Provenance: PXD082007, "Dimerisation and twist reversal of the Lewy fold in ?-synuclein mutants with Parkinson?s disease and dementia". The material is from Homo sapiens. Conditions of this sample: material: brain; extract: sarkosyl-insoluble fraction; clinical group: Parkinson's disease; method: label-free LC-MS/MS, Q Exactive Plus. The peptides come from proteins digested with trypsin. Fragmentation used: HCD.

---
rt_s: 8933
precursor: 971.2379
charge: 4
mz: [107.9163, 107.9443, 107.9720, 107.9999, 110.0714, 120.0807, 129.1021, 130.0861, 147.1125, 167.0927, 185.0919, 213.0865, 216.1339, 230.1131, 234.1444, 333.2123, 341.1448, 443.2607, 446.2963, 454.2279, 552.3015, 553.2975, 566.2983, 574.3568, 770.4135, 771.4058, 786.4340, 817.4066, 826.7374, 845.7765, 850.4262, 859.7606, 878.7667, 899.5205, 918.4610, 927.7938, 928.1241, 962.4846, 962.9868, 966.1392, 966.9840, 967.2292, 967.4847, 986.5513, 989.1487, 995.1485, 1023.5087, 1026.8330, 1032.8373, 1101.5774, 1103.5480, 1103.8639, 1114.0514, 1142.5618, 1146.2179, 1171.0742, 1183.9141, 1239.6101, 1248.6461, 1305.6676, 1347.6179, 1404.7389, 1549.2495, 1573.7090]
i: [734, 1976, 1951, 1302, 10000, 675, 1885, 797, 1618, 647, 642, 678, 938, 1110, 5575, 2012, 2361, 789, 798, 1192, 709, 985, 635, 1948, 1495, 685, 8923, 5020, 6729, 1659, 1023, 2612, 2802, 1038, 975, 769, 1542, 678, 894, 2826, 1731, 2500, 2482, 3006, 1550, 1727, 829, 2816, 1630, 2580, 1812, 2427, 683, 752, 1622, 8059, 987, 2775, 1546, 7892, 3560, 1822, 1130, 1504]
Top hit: [Acetyl]-AATDLERFSNAEPEPRSLSLGGHVGFDSLPDQLVSK
Conf.: 99%
PTMs: acetylation on the N-terminus; Theoretical neutral mass: 3880.9232 Da; Mass error: -0.2 ppm; Explained intensity: 79%; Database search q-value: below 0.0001; Protein match: Septin-8 (SEPTIN8, Q92599); Location: 2-37; Protein's organism: Homo sapiens; Measured neutral mass: 3880.922 Da
Annotation:
110.0714,imm(H)
120.0807,imm(F)
129.1021,y1-H2O
130.0861,y1-NH3
147.1125,y1
185.0919,b2
213.0865,internal PD
216.1339,y2-H2O
234.1444,y2
333.2123,y3
341.1448,internal PDQ
446.2963,y4
454.2279,internal LPDQ
553.2975,internal PDQLV
574.3568,y5
770.4135,y22^3
771.4058,y14^2
786.4340,y7
826.7374,b23^3
845.7765,y24^3
859.7606,b24^3
878.7667,b25^3
899.5205,y8
927.7938,b26^3
928.1241,b26^3+i
966.1392,b27^3
966.9840,p-NH3^4
967.2292,p-NH3^4+i
967.4847,p-NH3^4+2i
986.5513,y9
995.1485,b28^3
1032.8373,b29^3
1101.5774,y10
1114.0514,b20^2
1142.5618,b21^2
1146.2179,b32^3
1171.0742,b22^2
1183.9141,b33^3
1239.6101,b23^2
1248.6461,y11
1305.6676,y12
1347.6179,b12
1404.7389,y13
1573.7090,b14